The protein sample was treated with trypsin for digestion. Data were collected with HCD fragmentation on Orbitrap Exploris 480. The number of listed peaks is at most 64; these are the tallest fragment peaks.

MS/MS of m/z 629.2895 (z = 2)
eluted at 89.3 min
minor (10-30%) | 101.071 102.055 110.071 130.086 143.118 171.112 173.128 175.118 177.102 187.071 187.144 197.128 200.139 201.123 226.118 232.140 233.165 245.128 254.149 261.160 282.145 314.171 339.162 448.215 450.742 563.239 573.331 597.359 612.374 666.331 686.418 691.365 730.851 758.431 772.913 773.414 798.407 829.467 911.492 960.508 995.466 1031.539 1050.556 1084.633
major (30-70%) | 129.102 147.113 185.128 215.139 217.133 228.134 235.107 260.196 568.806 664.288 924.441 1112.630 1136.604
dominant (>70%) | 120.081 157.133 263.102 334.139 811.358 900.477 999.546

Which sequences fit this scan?
DFALFTDTDGR, probability 99%

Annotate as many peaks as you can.
120.08 is immonium F, 175.12 is y1, 232.14 is y2, 235.11 is a2, 263.10 is b2, 334.14 is b3, 448.22 is y4, 563.24 is y5, 664.29 is y6, 811.36 is y7, 924.44 is y8
Likely co-fragmented peptide: AIEIEEGNAMAHYLLGR, 3+, precursor 629.65. Ions: 185.13 is b2, 314.17 is b3, 758.43 is y6, 829.47 is y7, 960.51 is y8, 1031.54 is y9